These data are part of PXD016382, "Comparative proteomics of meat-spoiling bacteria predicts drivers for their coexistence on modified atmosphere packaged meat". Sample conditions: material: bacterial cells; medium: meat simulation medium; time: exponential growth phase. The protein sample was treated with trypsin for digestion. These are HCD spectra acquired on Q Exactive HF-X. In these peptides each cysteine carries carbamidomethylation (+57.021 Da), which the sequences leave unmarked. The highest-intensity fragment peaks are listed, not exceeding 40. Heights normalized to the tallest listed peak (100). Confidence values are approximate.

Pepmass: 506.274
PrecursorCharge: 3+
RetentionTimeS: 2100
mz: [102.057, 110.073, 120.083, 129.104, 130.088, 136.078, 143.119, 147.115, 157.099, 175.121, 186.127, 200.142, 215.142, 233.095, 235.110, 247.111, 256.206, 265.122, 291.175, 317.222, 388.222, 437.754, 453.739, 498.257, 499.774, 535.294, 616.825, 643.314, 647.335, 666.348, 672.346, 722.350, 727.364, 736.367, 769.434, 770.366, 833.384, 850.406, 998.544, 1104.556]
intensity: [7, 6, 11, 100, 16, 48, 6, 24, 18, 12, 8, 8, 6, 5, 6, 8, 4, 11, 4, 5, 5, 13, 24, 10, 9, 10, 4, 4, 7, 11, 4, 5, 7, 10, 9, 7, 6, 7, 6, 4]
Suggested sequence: GKNIDDVKEELEK [highly likely]
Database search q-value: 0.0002
Identified fragments: imm E (102.057), y1-18 (129.104), y1-17 (130.088), y1 (147.115), b2 (186.127), y6^2 (388.222), y7^2 (437.754), b6 (643.314), y5 (647.335), y11^2 (666.348), y9 (1104.556)